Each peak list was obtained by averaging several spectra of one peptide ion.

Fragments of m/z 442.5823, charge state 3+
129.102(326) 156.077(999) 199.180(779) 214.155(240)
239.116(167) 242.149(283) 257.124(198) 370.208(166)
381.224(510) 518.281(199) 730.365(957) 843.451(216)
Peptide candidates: {"ILQQIPDHPKH": "99%"}
Elemental formula: C60H96N18O16
Calculated monoisotopic mass: 1324.7252 Da
Share of listed intensity explained: 90%
Backbone bonds with an ion: 5 of 10
From protein: Desmocollin-1 (DSC1, Q08554)
Residues: 283-293
Organism: Homo sapiens
Order not shown by the fragments: I1-Q4, P6-D7, P9-K10
What each peak is:
129.102(326) [unknown] 156.077(999) [y1] 199.180(779) [a2] 214.155(240) [LQ-CO internal]
239.116(167) [unknown] 242.149(283) [LQ internal] 257.124(198) [QQ internal] 370.208(166) [LQQ internal]
381.224(510) [y3] 518.281(199) [y4] 730.365(957) [y6] 843.451(216) [y7]

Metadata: Sample from Homo sapiens. Precursor fragmentation: HCD.